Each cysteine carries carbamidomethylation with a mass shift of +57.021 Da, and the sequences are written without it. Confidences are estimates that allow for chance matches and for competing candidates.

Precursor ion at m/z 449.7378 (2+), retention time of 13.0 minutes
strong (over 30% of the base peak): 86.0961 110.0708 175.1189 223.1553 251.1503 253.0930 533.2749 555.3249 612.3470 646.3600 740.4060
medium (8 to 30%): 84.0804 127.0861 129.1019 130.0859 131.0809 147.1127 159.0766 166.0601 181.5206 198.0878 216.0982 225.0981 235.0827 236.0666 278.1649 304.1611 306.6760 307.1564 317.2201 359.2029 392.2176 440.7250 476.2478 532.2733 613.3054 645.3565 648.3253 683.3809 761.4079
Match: ASGAGPVSPR
Estimated confidence: 90%
PTMs: none; Elemental formula: C37H63N13O13; Monoisotopic mass: 897.4668 Da; Matched intensity: 28%; Bonds covered: 6 of 9; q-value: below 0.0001; Precursor neutral mass: 897.461 Da; Stretches of unproven order: A1-S2, P6-V7, S8-P9
Peak annotations: 612.3470 = y6, 740.4060 = y8, 175.1189 = y1, 555.3249 = y5, 198.0878 = b3-H2O, 278.1649 = y5 2+, 683.3809 = y7, 216.0982 = b3, 359.2029 = y3, 131.0809 = a2, 159.0766 = b2, 306.6760 = y6 2+

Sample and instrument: This sample is of Toxoplasma gondii ME49 origin. Sample details: strain: ME49; extract: in-gel tryptic digest. Protease for the digest: trypsin. Spectra were acquired on Orbitrap Eclipse.